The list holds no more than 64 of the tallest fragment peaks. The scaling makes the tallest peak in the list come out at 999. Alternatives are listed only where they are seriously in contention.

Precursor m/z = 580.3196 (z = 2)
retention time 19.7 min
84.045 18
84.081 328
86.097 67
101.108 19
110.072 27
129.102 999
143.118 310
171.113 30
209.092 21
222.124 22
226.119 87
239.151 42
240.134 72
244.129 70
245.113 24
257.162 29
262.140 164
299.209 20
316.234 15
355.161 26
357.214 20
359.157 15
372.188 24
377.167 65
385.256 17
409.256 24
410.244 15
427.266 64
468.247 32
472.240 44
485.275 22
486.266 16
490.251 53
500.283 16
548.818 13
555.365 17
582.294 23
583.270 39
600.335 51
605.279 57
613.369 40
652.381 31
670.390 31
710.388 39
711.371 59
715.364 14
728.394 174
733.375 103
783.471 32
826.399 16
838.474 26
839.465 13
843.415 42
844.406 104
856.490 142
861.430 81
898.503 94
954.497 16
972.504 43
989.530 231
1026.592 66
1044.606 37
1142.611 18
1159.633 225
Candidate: GIKQKDIDKD
Est. probability: 99%
Lower-ranked matches: none
Modifications: none; Precursor mass error: +0.2 ppm; Matched intensity: 56%; Bonds covered: 8 of 9; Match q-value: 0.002; Protein match: SPARC (SPARC, P09486); Location: 291-300; Neutral mass: 1158.625 Da
Matched peaks:
262.140 y2
377.167 y3
490.251 y4
605.279 y5
733.375 y6
861.430 y7
989.530 y8
171.113 b2
299.209 b3
427.266 b4
555.365 b5
670.390 b6
783.471 b7
898.503 b8
1026.592 b9
244.129 y2-18
245.113 y2-17
359.157 y3-18
472.240 y4-18
715.364 y6-18
843.415 y7-18
844.406 y7-17
972.504 y8-17
486.266 y8-18(2+)
409.256 b4-18
410.244 b4-17
652.381 b6-18
143.118 a2
1159.633 precursor
257.162 int(KQ)
357.214 int(KDI)
372.188 int(QKD)
385.256 int(KQK)
485.275 int(QKDI)
500.283 int(KQKD)
84.045 immonium Q-17
84.081 immonium K-17
86.097 immonium L/I
101.108 immonium K

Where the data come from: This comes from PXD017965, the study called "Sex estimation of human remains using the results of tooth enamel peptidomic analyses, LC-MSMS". Organism: Homo sapiens. Experimental condition: material: tooth enamel (archaeological remains). The peptides went into the measurement without being digested by a protease. Spectra from Q Exactive.